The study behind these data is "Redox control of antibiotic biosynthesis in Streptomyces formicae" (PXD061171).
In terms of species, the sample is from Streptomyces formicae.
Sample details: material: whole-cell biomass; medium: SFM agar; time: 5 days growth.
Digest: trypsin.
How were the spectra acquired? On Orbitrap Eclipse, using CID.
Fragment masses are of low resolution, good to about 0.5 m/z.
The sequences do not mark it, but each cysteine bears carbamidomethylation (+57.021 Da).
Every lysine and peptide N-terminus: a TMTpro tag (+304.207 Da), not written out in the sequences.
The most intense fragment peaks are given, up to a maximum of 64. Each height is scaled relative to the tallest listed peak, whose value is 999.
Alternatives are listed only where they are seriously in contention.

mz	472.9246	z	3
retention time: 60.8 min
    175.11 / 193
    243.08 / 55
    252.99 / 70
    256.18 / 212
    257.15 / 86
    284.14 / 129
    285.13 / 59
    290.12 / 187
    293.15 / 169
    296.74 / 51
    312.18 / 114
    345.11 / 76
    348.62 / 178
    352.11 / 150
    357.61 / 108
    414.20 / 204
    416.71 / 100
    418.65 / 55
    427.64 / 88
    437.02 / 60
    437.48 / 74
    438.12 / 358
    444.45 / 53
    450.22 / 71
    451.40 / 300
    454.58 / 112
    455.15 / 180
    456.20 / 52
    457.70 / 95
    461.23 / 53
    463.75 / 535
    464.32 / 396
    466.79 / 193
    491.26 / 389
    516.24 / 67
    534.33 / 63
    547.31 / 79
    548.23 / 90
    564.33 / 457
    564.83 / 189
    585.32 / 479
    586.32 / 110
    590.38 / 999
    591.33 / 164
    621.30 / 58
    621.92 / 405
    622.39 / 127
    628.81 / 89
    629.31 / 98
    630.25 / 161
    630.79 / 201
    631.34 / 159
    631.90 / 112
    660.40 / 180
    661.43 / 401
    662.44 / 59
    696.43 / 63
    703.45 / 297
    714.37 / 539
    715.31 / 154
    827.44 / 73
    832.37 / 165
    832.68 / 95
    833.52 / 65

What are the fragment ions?
  175.11 y1 +R
  312.18 y2 +H
  585.32 y4 +LC
  293.15 y4++
  714.37 y5 +E
  357.61 y5++
  827.44 y6 +L
  414.20 y6++
  463.75 y7++ +V
  491.26 b2 +AD
  590.38 b3 +V
  703.45 b4 +L
  416.71 b5++ +E
  621.92 b8++ +LCH
  696.43 y5-H2O
  586.32 y4 isotope
  591.33 b3 isotope
  715.31 y5 isotope

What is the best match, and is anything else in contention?
ADVLELCHR
Assignment confidence: 0.99

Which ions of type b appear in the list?
b2, b3, b4, b5 and b8.

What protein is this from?
ATPase (KY5_1286, A0A291Q4A4), residues 187 to 195.

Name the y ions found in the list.
y1, y2, y4, y5, y6 and y7.

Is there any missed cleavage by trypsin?
No site was missed.